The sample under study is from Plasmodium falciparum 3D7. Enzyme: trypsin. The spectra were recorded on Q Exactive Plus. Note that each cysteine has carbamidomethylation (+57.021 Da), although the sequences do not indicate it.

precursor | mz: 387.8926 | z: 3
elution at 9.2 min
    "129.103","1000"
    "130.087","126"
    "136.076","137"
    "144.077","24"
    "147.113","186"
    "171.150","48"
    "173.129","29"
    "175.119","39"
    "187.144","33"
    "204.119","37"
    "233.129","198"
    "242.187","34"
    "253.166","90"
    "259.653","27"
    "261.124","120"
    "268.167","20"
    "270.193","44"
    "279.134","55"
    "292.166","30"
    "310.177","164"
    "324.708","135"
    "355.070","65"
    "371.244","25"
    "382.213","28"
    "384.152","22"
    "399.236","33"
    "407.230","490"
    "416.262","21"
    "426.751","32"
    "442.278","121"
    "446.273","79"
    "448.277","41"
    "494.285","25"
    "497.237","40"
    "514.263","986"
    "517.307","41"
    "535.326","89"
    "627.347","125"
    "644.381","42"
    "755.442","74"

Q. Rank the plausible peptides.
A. LREDIKPYK 99%

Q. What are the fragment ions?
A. {"147.113": "y1+", "310.177": "y2+", "407.230": "y3+", "204.119": "y3++", "535.326": "y4+", "268.167": "y4++", "324.708": "y5++", "270.193": "b2+", "399.236": "b3+", "514.263": "b4+", "627.347": "b5+", "755.442": "b6+", "426.751": "b7++", "129.103": "y1-H2O+", "130.087": "y1-NH3+", "292.166": "y2-H2O+", "259.653": "y4-NH3++", "253.166": "b2-NH3+", "497.237": "b4-NH3+", "371.244": "a3+", "382.213": "p-NH3+++", "233.129": "int(PY-CO)", "242.187": "int(IK)", "261.124": "int(PY)", "136.076": "Y immonium"}

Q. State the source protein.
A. ATP synthase F0 subunit a-like protein, putative (PF3D7_0719100, Q8IBR0), residues 69 to 77.